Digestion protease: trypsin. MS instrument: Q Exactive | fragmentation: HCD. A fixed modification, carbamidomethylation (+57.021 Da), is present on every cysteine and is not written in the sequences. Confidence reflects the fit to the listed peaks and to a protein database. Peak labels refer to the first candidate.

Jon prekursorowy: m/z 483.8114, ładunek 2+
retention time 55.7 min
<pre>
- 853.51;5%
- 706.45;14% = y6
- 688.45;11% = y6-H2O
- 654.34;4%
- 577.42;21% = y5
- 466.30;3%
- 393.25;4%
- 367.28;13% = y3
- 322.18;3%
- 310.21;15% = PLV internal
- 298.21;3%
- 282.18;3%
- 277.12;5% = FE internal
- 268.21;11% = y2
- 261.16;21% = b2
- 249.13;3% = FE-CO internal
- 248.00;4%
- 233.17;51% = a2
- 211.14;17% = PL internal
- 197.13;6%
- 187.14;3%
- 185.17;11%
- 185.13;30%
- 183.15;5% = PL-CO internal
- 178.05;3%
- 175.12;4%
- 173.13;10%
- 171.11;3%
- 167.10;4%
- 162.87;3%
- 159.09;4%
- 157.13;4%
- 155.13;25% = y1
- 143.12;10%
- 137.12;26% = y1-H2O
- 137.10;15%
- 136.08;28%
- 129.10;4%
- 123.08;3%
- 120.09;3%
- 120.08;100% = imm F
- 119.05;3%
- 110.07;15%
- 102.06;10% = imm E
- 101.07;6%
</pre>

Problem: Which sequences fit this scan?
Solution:
1. LFEPLVIK(+8), 0.99